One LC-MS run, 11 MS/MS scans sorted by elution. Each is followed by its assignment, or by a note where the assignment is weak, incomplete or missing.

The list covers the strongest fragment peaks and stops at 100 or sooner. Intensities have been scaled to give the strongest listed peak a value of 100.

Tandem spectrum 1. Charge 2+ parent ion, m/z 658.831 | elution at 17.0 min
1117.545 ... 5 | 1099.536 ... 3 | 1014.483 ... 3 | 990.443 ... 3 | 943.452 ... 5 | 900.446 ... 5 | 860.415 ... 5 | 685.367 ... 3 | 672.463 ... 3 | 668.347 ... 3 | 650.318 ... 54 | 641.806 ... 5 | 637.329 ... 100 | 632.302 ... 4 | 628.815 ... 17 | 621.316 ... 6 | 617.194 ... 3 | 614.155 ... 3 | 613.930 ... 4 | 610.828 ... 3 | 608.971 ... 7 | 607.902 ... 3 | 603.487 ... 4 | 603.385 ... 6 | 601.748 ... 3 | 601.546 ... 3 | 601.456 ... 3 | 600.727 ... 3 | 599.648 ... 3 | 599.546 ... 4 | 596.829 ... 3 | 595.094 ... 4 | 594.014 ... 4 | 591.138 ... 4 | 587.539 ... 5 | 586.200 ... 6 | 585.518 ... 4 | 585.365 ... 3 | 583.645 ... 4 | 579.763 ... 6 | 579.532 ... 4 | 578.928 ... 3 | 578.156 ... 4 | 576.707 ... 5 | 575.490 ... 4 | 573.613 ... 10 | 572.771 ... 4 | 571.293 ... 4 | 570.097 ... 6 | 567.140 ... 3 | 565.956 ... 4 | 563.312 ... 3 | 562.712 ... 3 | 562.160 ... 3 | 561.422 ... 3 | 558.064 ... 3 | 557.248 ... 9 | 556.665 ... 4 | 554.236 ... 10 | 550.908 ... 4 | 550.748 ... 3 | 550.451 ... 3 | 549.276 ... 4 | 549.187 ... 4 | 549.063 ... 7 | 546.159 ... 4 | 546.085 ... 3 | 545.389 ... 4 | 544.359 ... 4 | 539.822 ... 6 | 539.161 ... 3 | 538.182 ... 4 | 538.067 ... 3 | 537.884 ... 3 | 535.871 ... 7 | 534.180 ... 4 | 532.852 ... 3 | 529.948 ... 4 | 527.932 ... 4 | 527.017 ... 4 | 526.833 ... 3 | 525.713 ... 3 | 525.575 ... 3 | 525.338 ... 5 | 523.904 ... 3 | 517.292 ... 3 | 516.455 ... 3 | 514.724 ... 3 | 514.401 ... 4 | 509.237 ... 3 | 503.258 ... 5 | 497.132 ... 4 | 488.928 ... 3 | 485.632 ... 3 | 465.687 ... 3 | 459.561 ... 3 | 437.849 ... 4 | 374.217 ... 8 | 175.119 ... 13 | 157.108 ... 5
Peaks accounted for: 175.119 is y1, 374.217 is y3, 503.258 is y4, 632.302 is y5, 860.415 is y7, 685.367 is b5, 943.452 is b7, 1014.483 is b8, 157.108 is y1-18, 650.318 is prec-17(2+)
Plausible peptides:
* RK(+43.01)EVEEEAQR (0.45)
* (+43.01)-RKEVEEEAQR (0.30)

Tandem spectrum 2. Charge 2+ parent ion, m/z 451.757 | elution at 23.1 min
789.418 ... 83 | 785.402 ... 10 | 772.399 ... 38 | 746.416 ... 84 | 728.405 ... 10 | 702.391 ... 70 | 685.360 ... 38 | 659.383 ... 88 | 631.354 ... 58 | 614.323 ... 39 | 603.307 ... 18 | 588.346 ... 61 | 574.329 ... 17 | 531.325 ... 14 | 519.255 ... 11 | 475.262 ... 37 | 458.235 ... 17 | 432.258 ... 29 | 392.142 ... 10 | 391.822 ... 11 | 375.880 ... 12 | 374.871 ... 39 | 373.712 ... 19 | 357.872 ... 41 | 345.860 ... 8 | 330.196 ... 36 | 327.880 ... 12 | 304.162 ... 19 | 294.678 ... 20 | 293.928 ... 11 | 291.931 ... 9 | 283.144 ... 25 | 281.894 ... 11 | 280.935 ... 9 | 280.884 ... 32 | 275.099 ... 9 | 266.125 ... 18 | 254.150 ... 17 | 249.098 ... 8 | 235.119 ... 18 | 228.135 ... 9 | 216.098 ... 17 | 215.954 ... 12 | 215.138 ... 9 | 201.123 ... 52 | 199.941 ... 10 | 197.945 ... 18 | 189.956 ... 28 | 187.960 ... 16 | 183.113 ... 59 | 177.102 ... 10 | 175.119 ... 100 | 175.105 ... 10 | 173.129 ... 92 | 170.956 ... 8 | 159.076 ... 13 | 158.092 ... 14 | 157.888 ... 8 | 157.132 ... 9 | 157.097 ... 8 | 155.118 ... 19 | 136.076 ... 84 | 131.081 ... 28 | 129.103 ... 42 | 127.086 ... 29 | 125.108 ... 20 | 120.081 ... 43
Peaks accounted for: no ion series assigned
Plausible peptides: no reliable match

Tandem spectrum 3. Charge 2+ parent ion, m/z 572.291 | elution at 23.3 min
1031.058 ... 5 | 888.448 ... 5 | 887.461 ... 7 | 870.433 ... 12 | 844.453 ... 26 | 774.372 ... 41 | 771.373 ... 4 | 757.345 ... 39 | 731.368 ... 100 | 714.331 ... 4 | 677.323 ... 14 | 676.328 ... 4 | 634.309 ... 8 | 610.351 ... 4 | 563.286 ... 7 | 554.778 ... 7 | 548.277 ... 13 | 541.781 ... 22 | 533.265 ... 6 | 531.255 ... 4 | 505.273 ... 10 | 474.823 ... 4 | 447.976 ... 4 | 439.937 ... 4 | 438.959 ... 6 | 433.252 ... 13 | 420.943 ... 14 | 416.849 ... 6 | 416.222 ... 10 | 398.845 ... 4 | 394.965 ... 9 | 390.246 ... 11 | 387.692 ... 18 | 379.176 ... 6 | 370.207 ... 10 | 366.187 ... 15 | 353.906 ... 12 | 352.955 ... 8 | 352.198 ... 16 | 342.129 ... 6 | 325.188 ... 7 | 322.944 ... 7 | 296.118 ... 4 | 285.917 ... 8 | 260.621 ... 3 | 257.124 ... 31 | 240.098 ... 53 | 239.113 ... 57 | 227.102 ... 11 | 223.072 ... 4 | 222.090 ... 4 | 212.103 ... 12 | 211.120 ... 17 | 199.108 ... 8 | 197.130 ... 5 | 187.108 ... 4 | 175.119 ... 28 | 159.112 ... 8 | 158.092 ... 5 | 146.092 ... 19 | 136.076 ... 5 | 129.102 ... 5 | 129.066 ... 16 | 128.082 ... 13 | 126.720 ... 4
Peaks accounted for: 175.119 is y1, 433.252 is y3, 548.277 is y4, 677.323 is y5, 774.372 is y6, 387.692 is y6(2+), 887.461 is y7, 257.124 is b2, 370.207 is b3, 158.092 is y1-17, 416.222 is y3-17, 531.255 is y4-17, 757.345 is y6-17, 379.176 is y6-17(2+), 870.433 is y7-17, 239.113 is b2-18, 240.098 is b2-17, 352.198 is b3-18, 563.286 is prec-18(2+), 199.108 is internal PE-28, 227.102 is internal PE, 342.129 is internal PED
Plausible peptides:
* QQLPEDSK(+43.01)R (0.90)
Mods: carbamylation on K8; Elemental formula: C46H78N16O18; Backbone bonds with an ion: 6 of 8

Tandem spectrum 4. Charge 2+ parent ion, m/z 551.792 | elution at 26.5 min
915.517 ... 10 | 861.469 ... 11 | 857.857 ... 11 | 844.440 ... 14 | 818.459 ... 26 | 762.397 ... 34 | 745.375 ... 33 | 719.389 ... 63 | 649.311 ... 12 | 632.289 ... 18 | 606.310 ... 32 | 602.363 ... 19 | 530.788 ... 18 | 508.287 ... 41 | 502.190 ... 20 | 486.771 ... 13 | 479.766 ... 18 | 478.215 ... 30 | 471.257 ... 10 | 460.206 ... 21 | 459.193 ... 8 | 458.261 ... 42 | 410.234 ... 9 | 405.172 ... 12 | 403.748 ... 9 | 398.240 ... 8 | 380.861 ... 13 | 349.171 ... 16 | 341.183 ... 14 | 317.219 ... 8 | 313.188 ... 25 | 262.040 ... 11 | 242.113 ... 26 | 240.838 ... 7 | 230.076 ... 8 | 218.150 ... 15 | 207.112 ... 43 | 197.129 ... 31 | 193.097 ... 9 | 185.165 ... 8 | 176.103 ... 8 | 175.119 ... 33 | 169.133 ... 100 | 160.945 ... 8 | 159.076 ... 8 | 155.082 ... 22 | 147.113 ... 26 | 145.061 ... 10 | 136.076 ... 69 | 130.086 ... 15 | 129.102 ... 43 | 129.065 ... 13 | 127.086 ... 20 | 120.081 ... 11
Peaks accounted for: 147.113 is y1, 349.171 is y3, 478.215 is y4, 649.311 is y5, 762.397 is y6, 861.469 is y7, 479.766 is y8(2+), 145.061 is b2, 242.113 is b3, 341.183 is b4, 313.188 is b6(2+), 129.102 is y1-18, 130.086 is y1-17, 460.206 is y4-18, 632.289 is y5-17, 745.375 is y6-17, 844.440 is y7-17, 471.257 is y8-17(2+)
Plausible peptides:
* SGPVLK(+43.01)ESDK (0.80)
* (+43.01)-SGPVLKESDK (0.05)

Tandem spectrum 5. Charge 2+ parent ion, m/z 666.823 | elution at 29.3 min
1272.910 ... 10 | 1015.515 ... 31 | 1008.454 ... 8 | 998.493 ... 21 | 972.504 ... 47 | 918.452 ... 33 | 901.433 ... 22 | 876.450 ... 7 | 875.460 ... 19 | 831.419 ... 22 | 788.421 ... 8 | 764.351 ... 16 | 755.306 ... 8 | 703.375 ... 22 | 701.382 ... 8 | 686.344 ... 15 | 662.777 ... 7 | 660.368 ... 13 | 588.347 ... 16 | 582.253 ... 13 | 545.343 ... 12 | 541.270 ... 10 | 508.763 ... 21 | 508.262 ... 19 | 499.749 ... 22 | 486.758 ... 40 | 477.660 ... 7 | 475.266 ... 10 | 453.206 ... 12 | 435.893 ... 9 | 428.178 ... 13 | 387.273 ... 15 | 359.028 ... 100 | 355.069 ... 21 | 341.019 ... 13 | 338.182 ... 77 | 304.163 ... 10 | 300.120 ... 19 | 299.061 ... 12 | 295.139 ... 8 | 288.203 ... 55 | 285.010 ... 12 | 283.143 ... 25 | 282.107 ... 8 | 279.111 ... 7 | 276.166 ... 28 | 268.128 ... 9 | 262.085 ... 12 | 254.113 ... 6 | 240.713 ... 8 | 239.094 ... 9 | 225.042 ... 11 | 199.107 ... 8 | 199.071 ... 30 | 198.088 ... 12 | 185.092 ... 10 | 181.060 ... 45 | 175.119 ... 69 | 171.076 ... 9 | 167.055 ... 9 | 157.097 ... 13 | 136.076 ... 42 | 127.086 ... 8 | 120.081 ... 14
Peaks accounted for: 175.119 is y1, 304.163 is y2, 475.266 is y3, 588.347 is y4, 703.375 is y5, 918.452 is y7, 1015.515 is y8, 508.262 is y8(2+), 686.344 is y5-17, 901.433 is y7-17, 998.493 is y8-17, 499.749 is y8-17(2+), 199.071 is b2-18, 300.120 is b3-18, 428.178 is internal PSQD, 508.763 is y8(2+) M+1
Plausible peptides:
* ESTPSQDLK(+43.01)ER (0.90)
Mods: carbamylation on K9; Elemental formula: C53H89N17O23; Backbone bonds with an ion: 7 of 10

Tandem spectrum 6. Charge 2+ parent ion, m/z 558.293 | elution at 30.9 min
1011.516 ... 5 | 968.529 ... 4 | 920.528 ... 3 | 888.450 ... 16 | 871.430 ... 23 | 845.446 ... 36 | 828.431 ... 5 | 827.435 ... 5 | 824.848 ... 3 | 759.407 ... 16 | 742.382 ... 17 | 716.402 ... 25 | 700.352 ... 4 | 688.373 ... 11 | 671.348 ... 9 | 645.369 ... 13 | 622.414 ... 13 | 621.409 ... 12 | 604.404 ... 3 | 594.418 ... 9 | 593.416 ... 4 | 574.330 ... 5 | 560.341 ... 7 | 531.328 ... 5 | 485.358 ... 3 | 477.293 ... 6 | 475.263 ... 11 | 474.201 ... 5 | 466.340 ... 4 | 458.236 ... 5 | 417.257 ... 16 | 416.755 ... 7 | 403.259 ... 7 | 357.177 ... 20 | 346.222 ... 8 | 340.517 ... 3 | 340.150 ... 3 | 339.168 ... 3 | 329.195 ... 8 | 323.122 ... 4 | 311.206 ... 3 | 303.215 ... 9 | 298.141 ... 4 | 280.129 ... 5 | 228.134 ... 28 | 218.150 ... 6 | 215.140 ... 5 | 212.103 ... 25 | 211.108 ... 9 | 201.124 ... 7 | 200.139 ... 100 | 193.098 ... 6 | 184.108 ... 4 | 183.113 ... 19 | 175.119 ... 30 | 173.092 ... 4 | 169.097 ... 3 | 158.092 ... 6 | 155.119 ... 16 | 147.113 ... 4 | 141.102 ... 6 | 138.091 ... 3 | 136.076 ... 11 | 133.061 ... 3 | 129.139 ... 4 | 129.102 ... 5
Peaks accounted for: 175.119 is y1, 346.222 is y2, 475.263 is y3, 574.330 is y4, 688.373 is y5, 759.407 is y6, 888.450 is y7, 228.134 is b2, 357.177 is b3, 158.092 is y1-17, 329.195 is y2-17, 458.236 is y3-17, 671.348 is y5-17, 742.382 is y6-17, 871.430 is y7-17, 211.108 is b2-17, 339.168 is b3-18, 340.150 is b3-17, 200.139 is a2
Plausible peptides:
* NLEANVEK(+43.01)R (0.90)
Mods: carbamylation on K8; Elemental formula: C45H78N16O17; Backbone bonds with an ion: 7 of 8

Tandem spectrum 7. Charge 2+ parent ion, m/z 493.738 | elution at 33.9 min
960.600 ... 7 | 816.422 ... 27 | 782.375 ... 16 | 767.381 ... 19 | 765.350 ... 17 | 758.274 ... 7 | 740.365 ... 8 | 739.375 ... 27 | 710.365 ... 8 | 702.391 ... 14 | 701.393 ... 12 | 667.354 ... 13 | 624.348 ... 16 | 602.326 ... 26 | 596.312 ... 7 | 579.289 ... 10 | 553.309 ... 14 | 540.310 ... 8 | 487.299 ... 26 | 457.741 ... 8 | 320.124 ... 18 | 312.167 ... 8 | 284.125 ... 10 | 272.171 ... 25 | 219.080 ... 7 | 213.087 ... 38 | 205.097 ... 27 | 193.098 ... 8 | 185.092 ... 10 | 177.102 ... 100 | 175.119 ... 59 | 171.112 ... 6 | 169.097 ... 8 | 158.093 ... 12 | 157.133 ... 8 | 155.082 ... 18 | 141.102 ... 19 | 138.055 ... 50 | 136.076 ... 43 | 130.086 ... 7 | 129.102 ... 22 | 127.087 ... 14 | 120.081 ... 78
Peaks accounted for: 175.119 is y1, 596.312 is y4, 667.354 is y5, 782.375 is y6, 205.097 is b2, 320.124 is b3, 158.093 is y1-17, 579.289 is y4-17, 765.350 is y6-17, 177.102 is a2, 120.081 is F immonium, 136.076 is Y immonium
Plausible peptides:
* GFDASYK(+43.01)R (0.80)

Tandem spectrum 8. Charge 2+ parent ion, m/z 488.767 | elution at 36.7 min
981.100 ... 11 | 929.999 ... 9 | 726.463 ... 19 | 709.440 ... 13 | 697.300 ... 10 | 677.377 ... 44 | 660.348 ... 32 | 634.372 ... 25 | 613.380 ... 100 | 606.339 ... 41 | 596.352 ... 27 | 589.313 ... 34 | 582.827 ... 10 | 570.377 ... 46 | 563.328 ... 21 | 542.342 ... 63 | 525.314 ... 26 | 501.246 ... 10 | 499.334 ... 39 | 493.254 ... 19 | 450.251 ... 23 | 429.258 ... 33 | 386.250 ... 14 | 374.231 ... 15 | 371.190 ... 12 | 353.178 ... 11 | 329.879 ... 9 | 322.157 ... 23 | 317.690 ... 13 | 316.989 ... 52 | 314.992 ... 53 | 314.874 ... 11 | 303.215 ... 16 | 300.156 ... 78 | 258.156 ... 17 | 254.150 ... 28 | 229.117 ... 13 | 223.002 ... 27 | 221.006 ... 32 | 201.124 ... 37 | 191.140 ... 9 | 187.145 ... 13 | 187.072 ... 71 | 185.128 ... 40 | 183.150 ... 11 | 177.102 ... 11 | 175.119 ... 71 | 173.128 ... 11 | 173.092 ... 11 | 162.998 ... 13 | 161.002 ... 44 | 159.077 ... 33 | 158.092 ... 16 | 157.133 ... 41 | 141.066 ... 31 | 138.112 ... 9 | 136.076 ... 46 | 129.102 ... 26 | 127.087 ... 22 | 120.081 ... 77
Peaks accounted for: 175.119 is y1, 322.157 is y2, 493.254 is y3, 606.339 is y4, 677.377 is y5, 187.072 is b2, 300.156 is b3, 371.190 is b4, 158.092 is y1-17, 258.156 is y2-64, 429.258 is y3-64, 542.342 is y4-64, 589.313 is y4-17, 613.380 is y5-64, 660.348 is y5-17, 726.463 is y6-64, 353.178 is b4-18, 159.077 is a2
Plausible peptides:
* ADLALK(+43.01)M(+15.99)R (0.90)
Mods: carbamylation on K6 and oxidation on M7; Elemental formula: C40H73N13O13S; Backbone bonds with an ion: 6 of 7

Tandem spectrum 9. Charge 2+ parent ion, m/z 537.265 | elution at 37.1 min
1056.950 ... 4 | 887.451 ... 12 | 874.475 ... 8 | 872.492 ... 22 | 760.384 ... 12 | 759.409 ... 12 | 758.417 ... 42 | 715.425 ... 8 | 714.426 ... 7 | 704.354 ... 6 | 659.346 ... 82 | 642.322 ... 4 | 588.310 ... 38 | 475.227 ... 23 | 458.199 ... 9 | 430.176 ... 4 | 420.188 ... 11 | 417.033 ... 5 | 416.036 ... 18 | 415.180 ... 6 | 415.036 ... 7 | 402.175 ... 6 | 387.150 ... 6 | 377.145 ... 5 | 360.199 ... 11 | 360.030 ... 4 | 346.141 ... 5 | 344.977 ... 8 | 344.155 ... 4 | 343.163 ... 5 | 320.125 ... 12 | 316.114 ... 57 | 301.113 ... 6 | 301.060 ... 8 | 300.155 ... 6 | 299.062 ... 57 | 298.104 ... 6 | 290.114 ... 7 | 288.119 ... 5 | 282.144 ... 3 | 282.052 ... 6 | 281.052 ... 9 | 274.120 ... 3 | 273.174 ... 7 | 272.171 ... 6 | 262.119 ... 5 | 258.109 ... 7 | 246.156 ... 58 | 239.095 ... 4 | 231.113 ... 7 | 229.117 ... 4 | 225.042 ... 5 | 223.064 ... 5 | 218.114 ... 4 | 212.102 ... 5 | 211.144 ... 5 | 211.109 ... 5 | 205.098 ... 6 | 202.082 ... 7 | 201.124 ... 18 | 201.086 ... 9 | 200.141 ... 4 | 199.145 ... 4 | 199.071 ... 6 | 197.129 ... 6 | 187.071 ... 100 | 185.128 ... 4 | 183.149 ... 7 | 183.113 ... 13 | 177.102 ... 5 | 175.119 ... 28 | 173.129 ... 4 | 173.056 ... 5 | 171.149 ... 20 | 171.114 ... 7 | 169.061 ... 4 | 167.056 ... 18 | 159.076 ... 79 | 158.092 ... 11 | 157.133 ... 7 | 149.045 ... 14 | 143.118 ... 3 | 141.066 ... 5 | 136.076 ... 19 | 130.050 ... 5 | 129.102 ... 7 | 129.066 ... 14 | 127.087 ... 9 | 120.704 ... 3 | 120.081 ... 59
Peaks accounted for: 175.119 is y1, 246.156 is y2, 475.227 is y4, 588.310 is y5, 659.346 is y6, 758.417 is y7, 887.451 is y8, 187.071 is b2, 316.114 is b3, 415.180 is b4, 158.092 is y1-17, 344.155 is y3-17, 458.199 is y4-17, 642.322 is y6-17, 169.061 is b2-18, 298.104 is b3-18, 159.076 is a2, 288.119 is a3, 143.118 is internal VA-28, 157.133 is internal AL-28, 171.114 is internal VA, 185.128 is internal AL, 201.086 is internal AE, 201.124 is internal EV-28, 211.109 is internal EV-18, 229.117 is internal EV, 282.144 is internal AEV-18, 300.155 is internal AEV, 301.113 is internal NN(+0.98)A, 343.163 is internal LNN(+0.98)
Plausible peptides:
* DAEVALNN(+0.98)AR (0.65)
* DAEVALN(+0.98)NAR (0.35)

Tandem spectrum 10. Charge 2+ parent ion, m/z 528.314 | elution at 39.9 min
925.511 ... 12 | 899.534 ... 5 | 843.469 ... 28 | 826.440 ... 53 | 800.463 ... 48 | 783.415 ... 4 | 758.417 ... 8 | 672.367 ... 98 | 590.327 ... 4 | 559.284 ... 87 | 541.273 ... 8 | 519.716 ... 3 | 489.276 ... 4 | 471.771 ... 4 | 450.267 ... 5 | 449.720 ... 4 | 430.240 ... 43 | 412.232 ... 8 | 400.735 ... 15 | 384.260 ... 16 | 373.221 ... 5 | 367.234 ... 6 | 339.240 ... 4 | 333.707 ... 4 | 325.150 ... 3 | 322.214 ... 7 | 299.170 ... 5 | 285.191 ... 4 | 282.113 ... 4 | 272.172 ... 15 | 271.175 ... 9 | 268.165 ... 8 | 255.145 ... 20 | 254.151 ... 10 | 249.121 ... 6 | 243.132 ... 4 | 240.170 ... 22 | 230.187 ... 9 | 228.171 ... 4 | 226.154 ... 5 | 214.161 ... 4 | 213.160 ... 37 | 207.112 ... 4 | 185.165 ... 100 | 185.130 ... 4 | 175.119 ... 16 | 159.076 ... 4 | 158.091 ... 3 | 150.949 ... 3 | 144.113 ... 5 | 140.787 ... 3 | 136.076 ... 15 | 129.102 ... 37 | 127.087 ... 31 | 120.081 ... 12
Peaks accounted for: 175.119 is y1, 272.172 is y2, 373.221 is y3, 430.240 is y4, 559.284 is y5, 672.367 is y6, 843.469 is y7, 471.771 is y8(2+), 213.160 is b2, 384.260 is b3, 158.091 is y1-17, 255.145 is y2-17, 412.232 is y4-18, 207.112 is y4-17(2+), 541.273 is y5-18, 826.440 is y7-17, 925.511 is y8-17, 367.234 is b3-17, 240.170 is b4-18(2+), 185.165 is a2, 159.076 is internal GT, 243.132 is internal IE, 271.175 is internal VK(+43.01), 285.191 is internal K(+43.01)I, 214.161 is b2 M+1
Plausible peptides:
* IVK(+43.01)IEGTPR (0.80)
* (+43.01)-IVKIEGTPR (0.10)

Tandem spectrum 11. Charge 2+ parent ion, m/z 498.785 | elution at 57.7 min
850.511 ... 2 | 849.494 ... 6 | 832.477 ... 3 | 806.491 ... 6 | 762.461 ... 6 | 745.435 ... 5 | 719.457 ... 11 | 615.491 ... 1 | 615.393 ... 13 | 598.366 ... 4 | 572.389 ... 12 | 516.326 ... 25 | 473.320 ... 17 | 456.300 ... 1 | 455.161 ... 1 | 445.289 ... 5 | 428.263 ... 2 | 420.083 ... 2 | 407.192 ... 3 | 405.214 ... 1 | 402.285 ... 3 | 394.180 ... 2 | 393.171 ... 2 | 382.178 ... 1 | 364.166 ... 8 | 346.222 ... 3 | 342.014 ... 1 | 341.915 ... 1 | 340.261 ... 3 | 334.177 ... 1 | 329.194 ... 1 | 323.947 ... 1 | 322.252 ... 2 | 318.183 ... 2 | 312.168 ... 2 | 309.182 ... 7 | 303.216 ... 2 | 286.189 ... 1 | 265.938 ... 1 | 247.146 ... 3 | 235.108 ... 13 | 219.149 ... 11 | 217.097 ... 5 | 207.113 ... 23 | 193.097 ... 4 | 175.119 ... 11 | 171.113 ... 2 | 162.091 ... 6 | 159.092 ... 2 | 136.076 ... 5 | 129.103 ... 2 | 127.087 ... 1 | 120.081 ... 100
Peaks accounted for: 175.119 is y1, 346.222 is y2, 445.289 is y3, 516.326 is y4, 615.393 is y5, 762.461 is y6, 849.494 is y7, 235.108 is b2, 382.178 is b3, 329.194 is y2-17, 428.263 is y3-17, 598.366 is y5-17, 745.435 is y6-17, 217.097 is b2-18, 364.166 is b3-18, 207.113 is a2, 171.113 is internal VA, 219.149 is internal FV-28, 247.146 is internal FV, 318.183 is internal FVA, 334.177 is internal SFV, 405.214 is internal SFVA, 120.081 is F immonium
Plausible peptides:
* FSFVAVK(+43.01)R (0.90)
Mods: carbamylation on K7; Elemental formula: C47H73N13O11; Backbone bonds with an ion: 7 of 7

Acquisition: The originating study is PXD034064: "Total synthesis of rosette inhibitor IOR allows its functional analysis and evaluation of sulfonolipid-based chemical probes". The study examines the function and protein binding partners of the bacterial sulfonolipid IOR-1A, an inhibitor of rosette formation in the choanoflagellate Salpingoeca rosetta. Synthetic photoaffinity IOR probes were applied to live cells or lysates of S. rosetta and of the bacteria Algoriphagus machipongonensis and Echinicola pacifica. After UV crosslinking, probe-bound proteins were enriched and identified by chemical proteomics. Photoaffinity probe (7.5 µM) labelling with UV crosslinking, then click chemistry to biotin-TAMRA. Streptavidin enrichment with on-bead trypsin/Lys-C digestion, or in-gel digestion. Nano-LC on a 50 cm C18 column, DDA on Q Exactive Plus/HF. Protein cleavage by trypsin.